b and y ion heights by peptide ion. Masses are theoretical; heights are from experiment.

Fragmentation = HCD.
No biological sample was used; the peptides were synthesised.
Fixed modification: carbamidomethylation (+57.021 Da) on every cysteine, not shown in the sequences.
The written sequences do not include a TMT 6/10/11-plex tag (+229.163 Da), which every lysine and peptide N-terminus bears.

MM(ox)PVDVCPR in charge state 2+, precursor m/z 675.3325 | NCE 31
361.21 18 b1
508.25 18 b2
531.27 100 y4
819.39 45 b5
842.42 36 y7
918.46 9 b6
1078.49 9 b7

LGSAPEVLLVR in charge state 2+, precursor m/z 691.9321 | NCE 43
175.12 100 y1
274.19 14 y2
343.25 32 b1
387.27 11 y3
400.28 20 b2
487.31 39 b3
500.36 9 y4
558.34 69 b4
599.42 30 y5
655.40 2 b5
728.47 2 y6
784.44 81 b6
825.52 20 y7
883.51 48 b7
896.56 8 y8
983.59 5 y9
996.59 20 b8
1040.61 33 y10
1109.68 5 b9

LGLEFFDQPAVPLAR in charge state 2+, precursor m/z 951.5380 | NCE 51
175.12 77 y1
246.16 15 y2
343.25 62 b1
359.24 4 y3
400.28 100 b2
456.29 39 y4
513.36 49 b3
555.36 5 y5
626.40 3 y6
642.40 95 b4
723.45 9 y7
789.47 30 b5
851.51 9 y8
936.54 5 b6
1051.57 19 b7
1179.62 3 b8